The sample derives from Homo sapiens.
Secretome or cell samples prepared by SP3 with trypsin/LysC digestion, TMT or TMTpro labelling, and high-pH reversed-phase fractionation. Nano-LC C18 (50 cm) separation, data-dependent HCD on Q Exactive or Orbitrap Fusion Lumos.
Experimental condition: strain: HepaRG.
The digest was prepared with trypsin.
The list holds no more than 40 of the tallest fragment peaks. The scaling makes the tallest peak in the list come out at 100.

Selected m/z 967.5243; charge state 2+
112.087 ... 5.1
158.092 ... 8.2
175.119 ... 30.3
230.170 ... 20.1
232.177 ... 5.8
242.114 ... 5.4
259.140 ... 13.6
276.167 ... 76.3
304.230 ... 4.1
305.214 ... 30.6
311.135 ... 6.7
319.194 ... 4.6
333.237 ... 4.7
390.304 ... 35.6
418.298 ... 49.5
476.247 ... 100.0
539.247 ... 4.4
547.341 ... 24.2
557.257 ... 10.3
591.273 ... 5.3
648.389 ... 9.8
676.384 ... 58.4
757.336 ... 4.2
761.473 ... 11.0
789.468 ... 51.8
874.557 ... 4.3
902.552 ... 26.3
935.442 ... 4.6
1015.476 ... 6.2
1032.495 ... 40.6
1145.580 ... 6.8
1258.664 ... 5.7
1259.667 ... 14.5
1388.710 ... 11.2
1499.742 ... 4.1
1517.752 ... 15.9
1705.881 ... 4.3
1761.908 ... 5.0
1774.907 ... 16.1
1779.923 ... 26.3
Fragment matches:
175.12: y1
276.17: y2
476.25: y4
591.27: y5
935.44: y9
1032.50: y10
1145.58: y11
1258.66: y12
418.30: b1
547.34: b2
676.38: b3
789.47: b4
902.55: b5
158.09: y1-NH3
259.14: y2-NH3
1015.48: y10-NH3
390.30: a1
648.39: a3
761.47: a4
874.56: a5
242.11: internal-PGS
557.26: internal-PGSSID
112.09: imm(R-NH3)
305.21: cleaved tag
First choice: [TMTpro]-IEELLPGSSIDAETR, probability 0.99
Elemental formula: C77[13C]7H141N19[15N]2O30; Theoretical neutral mass: 1933.0329 Da; Precursor mass error: +0.6 ppm; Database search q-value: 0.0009; Protein's organism: Homo sapiens